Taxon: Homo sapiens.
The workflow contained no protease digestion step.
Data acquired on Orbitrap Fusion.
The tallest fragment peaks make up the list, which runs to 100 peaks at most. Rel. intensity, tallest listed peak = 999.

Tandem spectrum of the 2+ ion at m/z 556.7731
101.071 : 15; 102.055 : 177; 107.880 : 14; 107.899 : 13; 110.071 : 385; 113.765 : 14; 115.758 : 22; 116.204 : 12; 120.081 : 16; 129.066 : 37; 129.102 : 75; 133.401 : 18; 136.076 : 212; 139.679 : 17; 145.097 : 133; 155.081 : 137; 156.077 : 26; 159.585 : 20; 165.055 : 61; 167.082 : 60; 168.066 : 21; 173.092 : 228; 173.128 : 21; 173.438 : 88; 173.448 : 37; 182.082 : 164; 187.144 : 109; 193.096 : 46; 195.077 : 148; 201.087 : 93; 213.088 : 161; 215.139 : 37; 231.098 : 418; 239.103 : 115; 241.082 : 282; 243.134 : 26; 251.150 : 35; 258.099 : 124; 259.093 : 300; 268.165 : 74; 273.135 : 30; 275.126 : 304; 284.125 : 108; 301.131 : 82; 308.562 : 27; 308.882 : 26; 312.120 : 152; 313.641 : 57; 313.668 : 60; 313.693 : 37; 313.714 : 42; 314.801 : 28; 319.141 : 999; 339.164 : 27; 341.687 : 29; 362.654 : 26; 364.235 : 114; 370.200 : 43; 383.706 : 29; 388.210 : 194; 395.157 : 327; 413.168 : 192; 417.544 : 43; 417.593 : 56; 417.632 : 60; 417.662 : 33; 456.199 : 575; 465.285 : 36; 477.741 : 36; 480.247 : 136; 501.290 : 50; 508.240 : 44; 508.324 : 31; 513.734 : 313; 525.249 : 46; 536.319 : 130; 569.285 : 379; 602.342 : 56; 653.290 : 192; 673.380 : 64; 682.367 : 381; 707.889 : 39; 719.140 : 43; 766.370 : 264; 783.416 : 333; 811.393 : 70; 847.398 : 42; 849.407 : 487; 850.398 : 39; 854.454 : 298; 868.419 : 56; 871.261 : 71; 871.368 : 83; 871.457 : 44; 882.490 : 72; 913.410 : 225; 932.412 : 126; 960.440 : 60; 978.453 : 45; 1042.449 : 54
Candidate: EEATIIHHY
Assignment confidence: 0.99
Runners-up: none found
Modifications: none
Chemical formula: C50H73N13O16
Monoisotopic mass: 1111.5298 Da
Precursor mass error: +1.6 ppm
Matched intensity: 56%
Backbone bonds with an ion: 7 of 8
Protein: Beta-1,3-glucosyltransferase (B3GLCT, Q6Y288)
Location: 164-172
Protein's organism: Homo sapiens
Neutral mass: 1111.532 Da
Residues whose order the peaks leave open: none
Assignments:
102.06,a1
110.07,imm(H)
136.08,imm(Y)
145.10,int AT-CO
155.08,int AT-H2O
173.09,int AT
182.08,y1
187.14,int TI-CO
215.14,int TI
231.10,a2
241.08,b2-H2O
251.15,int IH
259.09,b2
275.13,int HH
301.13,y2-H2O
312.12,b3-H2O
319.14,y2
341.69,y5++
364.24,int IIH
388.21,int IHH
413.17,b4-H2O
456.20,y3
465.29,int TIIH
501.29,int IIHH
569.29,y4
682.37,y5
783.42,y6
854.45,y7
Likely co-fragmented peptide: AEM[Oxidation]IREEGY (2+), giving b2 201.09, y2 239.10, y5 653.29, y6 766.37, y7 913.41, b8 932.41, y8 1042.45